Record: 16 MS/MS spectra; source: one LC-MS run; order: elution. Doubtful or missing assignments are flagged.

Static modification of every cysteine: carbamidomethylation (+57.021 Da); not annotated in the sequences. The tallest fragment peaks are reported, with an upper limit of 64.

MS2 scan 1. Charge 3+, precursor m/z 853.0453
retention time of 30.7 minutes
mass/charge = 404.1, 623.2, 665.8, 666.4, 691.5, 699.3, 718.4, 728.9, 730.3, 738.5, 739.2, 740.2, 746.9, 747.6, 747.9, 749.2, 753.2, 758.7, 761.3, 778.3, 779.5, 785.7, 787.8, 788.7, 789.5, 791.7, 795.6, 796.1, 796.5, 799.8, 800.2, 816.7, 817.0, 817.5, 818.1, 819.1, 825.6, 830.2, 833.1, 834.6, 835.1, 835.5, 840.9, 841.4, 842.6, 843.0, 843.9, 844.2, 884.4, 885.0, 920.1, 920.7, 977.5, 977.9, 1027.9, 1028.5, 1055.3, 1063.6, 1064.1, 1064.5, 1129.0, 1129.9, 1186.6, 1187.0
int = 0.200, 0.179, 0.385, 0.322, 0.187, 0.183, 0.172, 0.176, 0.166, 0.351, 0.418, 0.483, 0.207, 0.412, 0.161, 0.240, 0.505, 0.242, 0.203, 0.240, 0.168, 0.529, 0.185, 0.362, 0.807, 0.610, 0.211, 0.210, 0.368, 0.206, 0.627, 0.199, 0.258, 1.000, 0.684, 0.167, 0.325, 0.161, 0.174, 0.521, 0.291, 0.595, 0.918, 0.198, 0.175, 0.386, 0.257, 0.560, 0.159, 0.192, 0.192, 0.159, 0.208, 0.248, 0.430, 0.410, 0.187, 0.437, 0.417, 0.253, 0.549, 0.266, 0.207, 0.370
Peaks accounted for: 665.8 [y13 2+], 884.4 [y17 2+], 920.1 [y18 2+], 977.5 [y19 2+], 1027.9 [y20 2+], 1063.6 [y21 2+], 1129.0 [y22 2+], 753.2 [y22 3+], 1187.0 [y23 2+], 718.4 [b7], 749.2 [b14 2+], 834.6 [b16 2+], 761.3 [a8], 791.7 [y23 3+ or y15 2+]
Proposed peptide: SPDMATDAANHDRNGNGELGATGER with an M+1 precursor
Confidence: high, 98%
Theoretical neutral mass: 2555.1055 Da | Backbone bonds with an ion: 10 of 24 | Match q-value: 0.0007

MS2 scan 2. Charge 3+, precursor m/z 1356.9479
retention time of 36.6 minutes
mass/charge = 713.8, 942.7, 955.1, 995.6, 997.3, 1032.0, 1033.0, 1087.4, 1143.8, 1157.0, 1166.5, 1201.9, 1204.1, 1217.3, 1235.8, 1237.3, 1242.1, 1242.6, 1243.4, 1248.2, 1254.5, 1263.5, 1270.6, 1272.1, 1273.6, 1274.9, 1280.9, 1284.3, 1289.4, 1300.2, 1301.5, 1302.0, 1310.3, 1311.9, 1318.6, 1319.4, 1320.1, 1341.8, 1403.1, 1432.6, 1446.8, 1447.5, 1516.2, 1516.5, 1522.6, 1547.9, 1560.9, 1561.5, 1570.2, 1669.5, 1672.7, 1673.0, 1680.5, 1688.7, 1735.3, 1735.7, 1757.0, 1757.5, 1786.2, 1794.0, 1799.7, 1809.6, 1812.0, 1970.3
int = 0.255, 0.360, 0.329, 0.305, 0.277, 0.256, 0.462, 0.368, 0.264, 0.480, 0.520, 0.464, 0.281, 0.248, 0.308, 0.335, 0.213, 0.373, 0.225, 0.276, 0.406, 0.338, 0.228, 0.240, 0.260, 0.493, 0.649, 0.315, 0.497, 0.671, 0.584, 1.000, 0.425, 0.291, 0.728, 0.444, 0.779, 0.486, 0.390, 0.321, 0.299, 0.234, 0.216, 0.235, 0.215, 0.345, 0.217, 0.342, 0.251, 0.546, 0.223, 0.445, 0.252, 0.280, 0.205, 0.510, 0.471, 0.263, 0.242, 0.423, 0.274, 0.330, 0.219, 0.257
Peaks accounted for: 1432.6 [y13], 1688.7 [y15], 1403.1 [y26 2+], 1446.8 [y27 2+], 1300.2 [y37 3+], 1263.5 [b13], 1680.5 [b18], 1809.6 [b19], 1254.5 [b25 2+], 1318.6 [b26 2+], 1735.7 [b34 2+], 1786.2 [b35 2+], 1270.6 [y11-H2O], 1799.7 [y16-NH3], 1812.0 [y35-H2O 2+]
Proposed peptide: LGKEESAESASSSGTGTTEGEKQQQQSGSTEEQDTFFGK with an M+1 precursor
Confidence: fairly high, 90%
Theoretical neutral mass: 4066.7999 Da | Backbone bonds with an ion: 10 of 38 | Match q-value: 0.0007

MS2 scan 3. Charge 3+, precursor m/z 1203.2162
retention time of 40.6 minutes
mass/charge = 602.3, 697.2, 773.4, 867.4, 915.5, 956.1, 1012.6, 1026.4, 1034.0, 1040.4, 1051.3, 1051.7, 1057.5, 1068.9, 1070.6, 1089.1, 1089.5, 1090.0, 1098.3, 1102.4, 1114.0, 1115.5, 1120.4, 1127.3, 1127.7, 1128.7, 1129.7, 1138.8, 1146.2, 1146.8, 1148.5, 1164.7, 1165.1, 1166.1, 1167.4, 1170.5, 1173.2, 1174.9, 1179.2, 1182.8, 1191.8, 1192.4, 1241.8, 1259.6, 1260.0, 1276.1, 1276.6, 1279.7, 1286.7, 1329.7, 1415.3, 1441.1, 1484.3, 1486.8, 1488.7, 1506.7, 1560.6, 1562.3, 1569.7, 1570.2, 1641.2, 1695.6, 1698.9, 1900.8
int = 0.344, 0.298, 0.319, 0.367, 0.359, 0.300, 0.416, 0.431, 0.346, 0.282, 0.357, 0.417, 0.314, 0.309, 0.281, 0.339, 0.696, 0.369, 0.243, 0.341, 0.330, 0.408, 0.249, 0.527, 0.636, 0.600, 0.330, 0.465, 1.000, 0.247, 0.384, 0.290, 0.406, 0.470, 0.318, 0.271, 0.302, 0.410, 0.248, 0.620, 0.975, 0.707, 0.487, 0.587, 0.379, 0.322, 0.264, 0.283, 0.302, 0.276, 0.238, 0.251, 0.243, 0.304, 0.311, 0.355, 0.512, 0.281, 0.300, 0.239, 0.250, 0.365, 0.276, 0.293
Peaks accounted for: 915.5 [y8], 1259.6 [y11], 1488.7 [y13], 1148.5 [y19 2+], 1276.1 [y22 2+], 1441.1 [y25 2+], 1569.7 [y27 2+], 1127.3 [y29 3+], 1057.5 [b9], 1695.6 [b29 2+]
Proposed peptide: EVLKQENSEGAQEHQ[+0.9840]YTFTQSEQGYAYENAK
Confidence: very low, 30%
Other possibilities: EVLKQENSEGAQEHQYTFTQSEQGYAYENAK with an M+1 precursor - very low, 20%; EVLKQENSEGAQ[+0.9840]EHQYTFTQSEQGYAYENAK - very low, 15%; EVLKQENSEGAQEHQYTFTQ[+0.9840]SEQGYAYENAK - very low, 10%

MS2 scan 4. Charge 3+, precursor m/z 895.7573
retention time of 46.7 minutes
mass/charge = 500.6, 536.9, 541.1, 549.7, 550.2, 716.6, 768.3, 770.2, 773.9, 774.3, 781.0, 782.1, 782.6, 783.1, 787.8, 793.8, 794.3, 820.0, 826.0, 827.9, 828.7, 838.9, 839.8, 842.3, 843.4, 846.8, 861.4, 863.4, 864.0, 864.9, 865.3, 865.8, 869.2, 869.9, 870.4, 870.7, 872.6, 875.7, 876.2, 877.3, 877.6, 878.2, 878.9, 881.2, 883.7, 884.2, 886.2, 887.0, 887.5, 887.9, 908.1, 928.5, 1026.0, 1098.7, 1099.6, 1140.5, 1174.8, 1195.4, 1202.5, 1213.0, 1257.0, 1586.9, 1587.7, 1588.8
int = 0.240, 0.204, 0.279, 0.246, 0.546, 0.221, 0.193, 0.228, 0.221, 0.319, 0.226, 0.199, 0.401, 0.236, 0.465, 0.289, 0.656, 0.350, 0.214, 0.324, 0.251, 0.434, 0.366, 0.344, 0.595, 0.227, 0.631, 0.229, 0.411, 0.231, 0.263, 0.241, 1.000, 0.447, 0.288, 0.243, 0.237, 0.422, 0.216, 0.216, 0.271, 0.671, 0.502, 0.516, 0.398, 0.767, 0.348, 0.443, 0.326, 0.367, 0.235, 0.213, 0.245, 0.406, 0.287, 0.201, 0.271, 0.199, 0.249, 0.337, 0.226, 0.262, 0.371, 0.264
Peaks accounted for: 1195.4 [y11], 1586.9 [y14], 794.3 [y14 2+], 843.4 [y15 2+], 774.3 [b7], 500.6 [b9 2+], 1098.7 [b10], 550.2 [b10 2+], 781.0 [b21 3+], 846.8 [b23 3+], 1099.6 [b10 isotope]
Proposed peptide: YRPGENGPKVPFFTDDEESSSTPK with an M+1 precursor
Confidence: very low, 30%

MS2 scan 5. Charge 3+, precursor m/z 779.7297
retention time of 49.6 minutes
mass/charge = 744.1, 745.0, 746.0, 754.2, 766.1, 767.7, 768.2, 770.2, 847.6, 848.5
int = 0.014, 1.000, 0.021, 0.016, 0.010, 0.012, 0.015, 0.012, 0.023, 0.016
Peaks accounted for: no ion series assigned
Proposed peptide: no peptide assigned

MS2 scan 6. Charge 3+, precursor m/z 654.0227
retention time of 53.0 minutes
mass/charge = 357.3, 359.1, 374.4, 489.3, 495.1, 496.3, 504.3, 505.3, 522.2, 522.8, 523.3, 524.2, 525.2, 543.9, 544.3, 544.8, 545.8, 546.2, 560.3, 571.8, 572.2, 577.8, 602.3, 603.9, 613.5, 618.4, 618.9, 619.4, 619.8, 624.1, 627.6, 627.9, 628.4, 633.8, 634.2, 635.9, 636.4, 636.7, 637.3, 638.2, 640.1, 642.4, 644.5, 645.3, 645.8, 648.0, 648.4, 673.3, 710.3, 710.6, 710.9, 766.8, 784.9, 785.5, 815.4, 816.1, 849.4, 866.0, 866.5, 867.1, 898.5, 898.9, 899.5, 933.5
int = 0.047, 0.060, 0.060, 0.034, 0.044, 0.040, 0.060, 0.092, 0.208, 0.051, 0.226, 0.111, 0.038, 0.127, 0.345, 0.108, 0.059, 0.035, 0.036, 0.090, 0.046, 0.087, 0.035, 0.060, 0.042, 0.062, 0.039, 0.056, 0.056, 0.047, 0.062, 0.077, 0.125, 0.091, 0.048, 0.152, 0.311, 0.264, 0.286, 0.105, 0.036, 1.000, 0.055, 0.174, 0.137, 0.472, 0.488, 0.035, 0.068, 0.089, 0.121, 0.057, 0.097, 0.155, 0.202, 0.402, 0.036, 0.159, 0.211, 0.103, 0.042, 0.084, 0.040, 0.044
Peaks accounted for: no ion series assigned
Proposed peptide: not identified

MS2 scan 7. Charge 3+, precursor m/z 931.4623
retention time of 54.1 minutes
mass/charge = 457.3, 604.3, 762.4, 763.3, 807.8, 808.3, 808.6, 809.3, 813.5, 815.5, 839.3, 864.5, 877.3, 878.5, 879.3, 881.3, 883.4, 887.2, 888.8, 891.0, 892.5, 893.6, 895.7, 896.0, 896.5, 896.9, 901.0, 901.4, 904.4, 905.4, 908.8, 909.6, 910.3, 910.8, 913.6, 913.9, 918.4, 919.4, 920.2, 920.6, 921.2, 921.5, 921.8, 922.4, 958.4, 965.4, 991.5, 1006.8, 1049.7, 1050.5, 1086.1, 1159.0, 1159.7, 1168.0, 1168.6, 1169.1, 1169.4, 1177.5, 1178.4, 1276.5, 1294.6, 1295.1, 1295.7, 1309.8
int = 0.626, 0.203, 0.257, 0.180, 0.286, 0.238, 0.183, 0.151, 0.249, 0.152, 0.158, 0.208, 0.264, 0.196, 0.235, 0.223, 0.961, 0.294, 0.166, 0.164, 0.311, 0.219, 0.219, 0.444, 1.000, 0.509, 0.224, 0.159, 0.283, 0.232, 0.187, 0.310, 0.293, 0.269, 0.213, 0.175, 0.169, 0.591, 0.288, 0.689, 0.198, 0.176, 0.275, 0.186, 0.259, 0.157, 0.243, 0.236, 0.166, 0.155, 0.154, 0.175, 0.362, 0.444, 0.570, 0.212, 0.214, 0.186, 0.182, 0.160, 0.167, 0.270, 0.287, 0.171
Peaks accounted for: 457.3 [y5], 604.3 [y6], 762.4 [y8], 920.6 [y10], 991.5 [y11], 1177.5 [y13], 1276.5 [y14], 883.4 [y27 3+], 807.8 [b16 2+], 901.0 [b18 2+], 1168.0 [b24 2+], 1294.6 [b27 2+]
Proposed peptide: SGPPPGFTGAKQNEFVDAAGTSAFPGVGK with an M+1 precursor
Confidence: fairly high, 85%
Theoretical neutral mass: 2790.3613 Da | Backbone bonds with an ion: 9 of 28

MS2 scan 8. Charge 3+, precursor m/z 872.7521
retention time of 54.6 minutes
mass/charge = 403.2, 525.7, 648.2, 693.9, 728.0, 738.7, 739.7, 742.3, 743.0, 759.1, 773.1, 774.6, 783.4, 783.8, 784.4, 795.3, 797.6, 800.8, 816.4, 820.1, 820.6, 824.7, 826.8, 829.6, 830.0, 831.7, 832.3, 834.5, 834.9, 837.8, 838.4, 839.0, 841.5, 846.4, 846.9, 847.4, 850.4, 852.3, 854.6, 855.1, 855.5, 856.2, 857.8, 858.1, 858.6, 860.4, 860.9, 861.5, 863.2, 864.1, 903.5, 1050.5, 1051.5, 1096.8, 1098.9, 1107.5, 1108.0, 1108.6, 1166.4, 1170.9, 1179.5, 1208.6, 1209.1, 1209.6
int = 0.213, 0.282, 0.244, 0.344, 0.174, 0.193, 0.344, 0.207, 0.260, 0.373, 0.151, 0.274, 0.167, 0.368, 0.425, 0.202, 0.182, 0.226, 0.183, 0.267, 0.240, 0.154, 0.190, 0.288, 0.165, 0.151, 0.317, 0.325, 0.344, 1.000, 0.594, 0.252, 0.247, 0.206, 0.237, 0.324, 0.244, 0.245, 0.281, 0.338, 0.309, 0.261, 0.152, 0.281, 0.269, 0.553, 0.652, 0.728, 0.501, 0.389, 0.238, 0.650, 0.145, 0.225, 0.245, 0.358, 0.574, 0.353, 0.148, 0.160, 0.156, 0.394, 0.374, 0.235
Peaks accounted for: 648.2 [y6], 795.3 [y7], 1050.5 [y10], 693.9 [y13 2+], 1208.6 [y23 2+], 784.4 [b15 2+], 832.3 [b16 2+], 403.2 [y3 or b4], 1107.5 [y21 2+ or b22 2+], 1051.5 [y10 isotope]
Proposed peptide: LSSDPTTTSQLVANEPASFTGSEVR with a sodium ion in place of a proton (+21.982 Da); the site is not settled
Confidence: low, 40%

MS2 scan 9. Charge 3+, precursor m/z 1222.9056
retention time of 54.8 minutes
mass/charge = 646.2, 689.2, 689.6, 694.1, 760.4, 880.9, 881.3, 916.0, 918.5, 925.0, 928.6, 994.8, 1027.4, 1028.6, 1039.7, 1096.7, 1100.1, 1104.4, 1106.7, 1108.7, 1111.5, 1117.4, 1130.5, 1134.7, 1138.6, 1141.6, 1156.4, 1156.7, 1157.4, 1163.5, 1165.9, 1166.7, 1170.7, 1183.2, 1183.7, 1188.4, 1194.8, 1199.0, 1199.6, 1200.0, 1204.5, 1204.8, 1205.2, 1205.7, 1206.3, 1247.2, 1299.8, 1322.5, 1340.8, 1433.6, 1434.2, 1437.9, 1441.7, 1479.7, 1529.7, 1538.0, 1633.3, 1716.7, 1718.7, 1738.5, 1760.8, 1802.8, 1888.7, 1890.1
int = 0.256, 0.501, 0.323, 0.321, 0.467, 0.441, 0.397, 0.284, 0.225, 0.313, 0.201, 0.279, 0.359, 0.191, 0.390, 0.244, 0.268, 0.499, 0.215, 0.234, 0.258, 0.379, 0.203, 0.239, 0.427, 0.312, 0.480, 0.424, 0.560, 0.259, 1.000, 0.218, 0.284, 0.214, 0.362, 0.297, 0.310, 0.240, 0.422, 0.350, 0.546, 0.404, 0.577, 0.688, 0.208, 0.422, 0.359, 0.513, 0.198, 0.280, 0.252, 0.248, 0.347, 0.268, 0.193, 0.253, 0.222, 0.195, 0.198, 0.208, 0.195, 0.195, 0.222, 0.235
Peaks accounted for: no ion series assigned
Proposed peptide: no peptide assigned

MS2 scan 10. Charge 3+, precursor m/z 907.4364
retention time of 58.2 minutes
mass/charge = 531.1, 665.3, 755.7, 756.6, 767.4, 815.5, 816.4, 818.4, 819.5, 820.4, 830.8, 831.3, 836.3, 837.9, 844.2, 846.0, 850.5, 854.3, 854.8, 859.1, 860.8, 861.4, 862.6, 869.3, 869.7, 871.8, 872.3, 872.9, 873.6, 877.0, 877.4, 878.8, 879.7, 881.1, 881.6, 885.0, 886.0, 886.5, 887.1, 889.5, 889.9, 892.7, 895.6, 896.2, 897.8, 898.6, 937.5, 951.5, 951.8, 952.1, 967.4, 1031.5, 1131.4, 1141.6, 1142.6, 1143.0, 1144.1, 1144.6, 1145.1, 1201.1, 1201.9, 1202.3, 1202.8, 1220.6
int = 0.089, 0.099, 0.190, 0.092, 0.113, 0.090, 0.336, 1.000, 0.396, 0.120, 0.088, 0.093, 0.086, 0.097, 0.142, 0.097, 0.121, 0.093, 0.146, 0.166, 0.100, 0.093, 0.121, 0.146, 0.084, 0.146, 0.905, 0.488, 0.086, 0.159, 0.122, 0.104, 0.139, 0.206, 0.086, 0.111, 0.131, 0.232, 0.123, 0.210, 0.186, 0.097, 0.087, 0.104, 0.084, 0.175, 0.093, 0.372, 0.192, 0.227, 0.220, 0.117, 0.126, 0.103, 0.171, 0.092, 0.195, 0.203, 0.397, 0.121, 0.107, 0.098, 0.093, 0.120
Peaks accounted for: 818.4 [y8], 1031.5 [y11], 877.0 [y18 2+], 967.4 [b10], 816.4 [b16 2+], 951.5 [b20 2+], 1144.6 [b24 2+], 819.5 [y8 isotope]
Proposed peptide: SPTPETEGPAPFSYGIGGGVPSSDVSAR with an M+1 precursor
Confidence: low, 60%

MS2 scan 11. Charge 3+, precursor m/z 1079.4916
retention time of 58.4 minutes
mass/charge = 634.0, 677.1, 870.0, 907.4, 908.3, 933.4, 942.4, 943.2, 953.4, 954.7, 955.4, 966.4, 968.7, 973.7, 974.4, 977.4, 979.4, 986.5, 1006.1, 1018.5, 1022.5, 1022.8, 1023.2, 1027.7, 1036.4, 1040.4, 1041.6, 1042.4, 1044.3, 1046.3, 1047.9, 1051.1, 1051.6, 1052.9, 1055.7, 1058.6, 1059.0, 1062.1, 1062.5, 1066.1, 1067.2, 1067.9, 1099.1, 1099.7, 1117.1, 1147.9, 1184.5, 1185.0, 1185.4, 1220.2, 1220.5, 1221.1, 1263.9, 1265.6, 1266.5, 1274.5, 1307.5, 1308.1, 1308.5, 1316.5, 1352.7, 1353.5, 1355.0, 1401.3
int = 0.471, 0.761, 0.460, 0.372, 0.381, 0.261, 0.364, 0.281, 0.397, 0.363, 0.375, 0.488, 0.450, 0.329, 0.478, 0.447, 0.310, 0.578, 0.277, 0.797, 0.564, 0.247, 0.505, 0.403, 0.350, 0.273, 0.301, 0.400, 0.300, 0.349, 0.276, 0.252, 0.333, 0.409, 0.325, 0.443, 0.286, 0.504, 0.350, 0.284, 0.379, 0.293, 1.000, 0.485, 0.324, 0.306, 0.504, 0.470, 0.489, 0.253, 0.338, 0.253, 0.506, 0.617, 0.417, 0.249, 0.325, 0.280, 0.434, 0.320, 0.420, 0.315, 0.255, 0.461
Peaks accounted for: 908.3 [y7], 1055.7 [y8], 1099.1 [y18 2+], 1185.0 [y20 2+], 1220.5 [y21 2+], 1263.9 [y22 2+], 1307.5 [y23 2+], 1040.4 [b11], 942.4 [b18 2+], 933.4 [b18-H2O 2+]
Proposed peptide: ASDYSVSSAGDPFRSDIQSPNFQ[+0.9840]QEAEFR
Confidence: very low, 30%
Other possibilities: ASDYSVSSAGDPFRSDIQSPNFQQ[+0.9840]EAEFR - very low, 25%; ASDYSVSSAGDPFRSDIQ[+0.9840]SPNFQQEAEFR - very low, 15%; ASDYSVSSAGDPFRSDIQSPN[+0.9840]FQQEAEFR - very low, 10%

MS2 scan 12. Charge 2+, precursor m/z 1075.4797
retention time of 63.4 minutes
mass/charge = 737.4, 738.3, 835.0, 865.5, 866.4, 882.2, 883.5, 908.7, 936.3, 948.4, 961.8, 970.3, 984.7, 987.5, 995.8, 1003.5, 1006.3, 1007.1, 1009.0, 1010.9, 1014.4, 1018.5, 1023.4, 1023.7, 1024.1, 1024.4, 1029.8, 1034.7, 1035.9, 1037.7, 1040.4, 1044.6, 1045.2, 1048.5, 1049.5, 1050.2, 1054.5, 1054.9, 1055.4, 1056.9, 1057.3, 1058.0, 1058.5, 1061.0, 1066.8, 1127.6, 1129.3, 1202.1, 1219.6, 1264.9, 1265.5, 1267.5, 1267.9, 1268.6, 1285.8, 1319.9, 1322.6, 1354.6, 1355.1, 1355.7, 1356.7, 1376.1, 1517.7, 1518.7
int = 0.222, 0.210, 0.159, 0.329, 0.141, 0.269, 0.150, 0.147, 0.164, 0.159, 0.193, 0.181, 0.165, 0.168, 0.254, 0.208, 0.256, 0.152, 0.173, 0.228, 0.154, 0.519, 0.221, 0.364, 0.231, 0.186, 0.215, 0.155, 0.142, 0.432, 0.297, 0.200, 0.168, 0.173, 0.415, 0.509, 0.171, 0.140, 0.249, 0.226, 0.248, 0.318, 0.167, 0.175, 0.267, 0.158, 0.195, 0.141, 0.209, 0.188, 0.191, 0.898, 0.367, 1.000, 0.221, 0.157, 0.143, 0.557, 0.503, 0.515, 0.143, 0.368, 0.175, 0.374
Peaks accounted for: 737.4 [y6], 865.5 [y7], 936.3 [y8], 1023.7 [y9], 1267.5 [y11], 1354.6 [y12], 1517.7 [y13], 883.5 [b7], 1127.6 [b9], 1285.8 [b11], 1066.8 [precursor-H2O 2+]
Proposed peptide: ELDFQYSPFSAQQ[+0.9840]SMQSR
Confidence: low, 45%
Other possibilities: ELDFQYSPFSAQQSMQ[+0.9840]SR - very low, 35%

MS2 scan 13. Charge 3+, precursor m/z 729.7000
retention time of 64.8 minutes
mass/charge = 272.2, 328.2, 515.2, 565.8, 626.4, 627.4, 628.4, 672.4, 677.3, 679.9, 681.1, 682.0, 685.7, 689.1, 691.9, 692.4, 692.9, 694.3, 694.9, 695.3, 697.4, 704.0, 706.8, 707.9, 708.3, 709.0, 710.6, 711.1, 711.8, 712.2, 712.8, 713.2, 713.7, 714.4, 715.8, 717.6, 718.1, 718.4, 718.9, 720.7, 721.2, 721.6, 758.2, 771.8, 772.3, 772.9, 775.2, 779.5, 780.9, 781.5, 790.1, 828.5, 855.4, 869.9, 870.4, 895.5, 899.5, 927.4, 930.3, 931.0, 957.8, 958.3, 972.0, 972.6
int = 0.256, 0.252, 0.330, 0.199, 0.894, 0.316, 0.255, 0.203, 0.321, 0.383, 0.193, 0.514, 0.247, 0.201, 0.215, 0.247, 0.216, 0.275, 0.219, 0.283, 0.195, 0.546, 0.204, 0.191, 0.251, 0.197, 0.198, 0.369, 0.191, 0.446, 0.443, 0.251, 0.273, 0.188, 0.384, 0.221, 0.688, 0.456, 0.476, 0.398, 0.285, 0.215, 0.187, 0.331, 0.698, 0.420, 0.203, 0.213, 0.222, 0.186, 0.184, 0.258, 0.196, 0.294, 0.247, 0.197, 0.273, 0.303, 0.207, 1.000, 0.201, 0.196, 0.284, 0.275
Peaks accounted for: 272.2 [y2], 515.2 [y5], 828.5 [y8], 927.4 [y9], 930.3 [y18 2+], 328.2 [b3], 565.8 [b11 2+], 679.9 [b13 2+], 715.8 [b14 2+]
Proposed peptide: EVVPGMIVTGM[+15.9949]EVAEIDGAPR with an M+1 precursor
Confidence: low, 50%
Other possibilities: EVVPGM[+15.9949]IVTGMEVAEIDGAPR with an M+1 precursor - very low, 10%

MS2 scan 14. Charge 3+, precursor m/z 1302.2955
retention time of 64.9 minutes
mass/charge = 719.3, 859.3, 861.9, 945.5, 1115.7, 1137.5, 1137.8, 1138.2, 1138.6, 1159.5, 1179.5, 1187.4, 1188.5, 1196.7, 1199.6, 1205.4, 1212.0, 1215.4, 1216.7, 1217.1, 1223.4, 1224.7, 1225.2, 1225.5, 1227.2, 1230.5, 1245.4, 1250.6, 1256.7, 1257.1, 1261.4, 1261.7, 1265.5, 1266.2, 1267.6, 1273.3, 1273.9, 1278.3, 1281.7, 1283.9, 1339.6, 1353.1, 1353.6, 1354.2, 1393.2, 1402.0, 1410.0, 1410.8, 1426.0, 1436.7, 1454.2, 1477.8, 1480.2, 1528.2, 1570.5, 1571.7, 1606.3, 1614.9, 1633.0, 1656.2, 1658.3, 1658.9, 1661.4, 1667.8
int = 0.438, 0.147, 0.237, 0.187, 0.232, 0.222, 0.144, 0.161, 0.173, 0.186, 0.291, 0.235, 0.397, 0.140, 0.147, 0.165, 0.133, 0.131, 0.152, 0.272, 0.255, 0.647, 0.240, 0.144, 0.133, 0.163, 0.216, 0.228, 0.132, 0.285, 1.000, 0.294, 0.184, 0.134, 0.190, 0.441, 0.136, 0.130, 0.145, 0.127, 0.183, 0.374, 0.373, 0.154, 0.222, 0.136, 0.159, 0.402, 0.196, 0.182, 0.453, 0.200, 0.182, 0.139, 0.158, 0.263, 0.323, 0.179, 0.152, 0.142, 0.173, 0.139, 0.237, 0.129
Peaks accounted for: 945.5 [y8], 1115.7 [y10], 1216.7 [y11], 1273.9 [y12], 1138.2 [y21 2+], 1223.4 [y23 2+], 1353.1 [y25 2+], 1410.8 [y26 2+], 1454.2 [y27 2+], 1658.3 [y31 2+], 1199.6 [b11], 1480.2 [b28 2+], 1256.7 [y12-NH3], 1402.0 [y13 or y26-H2O 2+], 1614.9 [y30 2+ or y15-NH3]
Proposed peptide: NVNNFSSSFSDPYGISSRPTDQ[+0.9840]TQGTGLSPFTQLPR with an M+1 precursor
Confidence: low, 60%
Other possibilities: NVNNFSSSFSDPYGISSRPTDQTQ[+0.9840]GTGLSPFTQLPR with an M+1 precursor - very low, 25%

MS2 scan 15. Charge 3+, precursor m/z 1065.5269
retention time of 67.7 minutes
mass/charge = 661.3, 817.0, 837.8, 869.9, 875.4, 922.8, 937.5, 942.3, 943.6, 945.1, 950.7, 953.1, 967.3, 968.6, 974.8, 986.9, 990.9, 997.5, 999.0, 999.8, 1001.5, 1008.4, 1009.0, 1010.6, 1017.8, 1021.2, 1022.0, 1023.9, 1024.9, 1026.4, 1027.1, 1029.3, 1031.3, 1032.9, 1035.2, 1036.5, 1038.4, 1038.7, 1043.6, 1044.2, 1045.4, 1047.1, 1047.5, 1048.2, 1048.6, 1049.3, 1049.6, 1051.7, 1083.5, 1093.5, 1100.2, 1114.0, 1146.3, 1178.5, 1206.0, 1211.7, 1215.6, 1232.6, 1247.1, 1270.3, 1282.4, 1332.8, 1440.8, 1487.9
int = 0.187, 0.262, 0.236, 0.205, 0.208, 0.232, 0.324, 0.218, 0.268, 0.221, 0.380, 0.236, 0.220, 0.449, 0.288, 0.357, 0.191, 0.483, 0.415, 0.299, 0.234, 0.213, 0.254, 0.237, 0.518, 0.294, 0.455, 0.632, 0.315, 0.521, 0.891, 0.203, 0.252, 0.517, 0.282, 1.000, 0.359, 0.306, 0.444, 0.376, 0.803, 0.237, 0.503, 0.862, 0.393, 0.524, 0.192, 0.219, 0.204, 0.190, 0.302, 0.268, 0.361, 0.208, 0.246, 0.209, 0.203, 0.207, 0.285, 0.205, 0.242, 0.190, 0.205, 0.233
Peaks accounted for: 661.3 [y6], 1178.5 [y11], 1036.5 [b11], 1009.0 [b20 2+]
Proposed peptide: STAAFFGSPGLQNAILQSPQNTSSQPWSSGK with an M+1 precursor
Confidence: low, 45%

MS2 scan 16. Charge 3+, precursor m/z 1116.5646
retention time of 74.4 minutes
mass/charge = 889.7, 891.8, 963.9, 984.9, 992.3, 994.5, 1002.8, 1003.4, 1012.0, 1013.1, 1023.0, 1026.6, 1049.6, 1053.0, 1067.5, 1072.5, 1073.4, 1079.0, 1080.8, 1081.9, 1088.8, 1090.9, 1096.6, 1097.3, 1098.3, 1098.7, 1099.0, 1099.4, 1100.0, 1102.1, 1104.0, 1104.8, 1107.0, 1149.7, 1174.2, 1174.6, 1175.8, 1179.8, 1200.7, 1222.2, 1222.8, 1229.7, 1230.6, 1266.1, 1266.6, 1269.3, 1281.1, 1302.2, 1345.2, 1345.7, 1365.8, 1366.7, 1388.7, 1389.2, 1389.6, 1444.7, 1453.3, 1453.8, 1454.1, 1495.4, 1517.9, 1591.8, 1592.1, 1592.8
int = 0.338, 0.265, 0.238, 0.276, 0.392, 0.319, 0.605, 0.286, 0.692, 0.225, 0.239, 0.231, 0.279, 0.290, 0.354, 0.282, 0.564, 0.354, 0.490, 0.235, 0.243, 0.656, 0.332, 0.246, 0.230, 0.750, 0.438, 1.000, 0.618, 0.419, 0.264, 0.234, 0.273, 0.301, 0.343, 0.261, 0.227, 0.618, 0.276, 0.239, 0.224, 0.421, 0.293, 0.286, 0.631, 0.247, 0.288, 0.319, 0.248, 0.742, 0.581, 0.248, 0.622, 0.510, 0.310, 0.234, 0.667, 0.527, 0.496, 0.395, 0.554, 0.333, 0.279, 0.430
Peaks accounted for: 889.7 [y8], 1002.8 [y9], 1149.7 [y10], 1365.8 [y12], 1222.8 [y22 2+], 1266.6 [y23 2+], 1388.7 [y26 2+], 1453.3 [y27 2+], 1012.0 [y28 3+], 891.8 [b17 2+], 992.3 [b19 2+], 1100.0 [b21 2+], 1281.1 [b24 2+], 1495.4 [b28 2+], 1026.6 [b20-H2O 2+], 1366.7 [y12 isotope]
Proposed peptide: NSLKESSASSPELATEESISEFLTQVTTLVK + a sodium ion in place of a proton (+21.982 Da) (site open)
Confidence: low, 40%

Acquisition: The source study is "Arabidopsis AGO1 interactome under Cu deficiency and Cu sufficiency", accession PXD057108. Species: Arabidopsis thaliana. Experimental condition: strain: Col-0; material: seedlings; time: 12 days growth; extract: Strep-Tactin affinity purification of TST-AGO1 complexes. Protease for the digest: trypsin. Setup: Orbitrap Fusion, CID. Fragment m/z values are accurate only to about 0.5.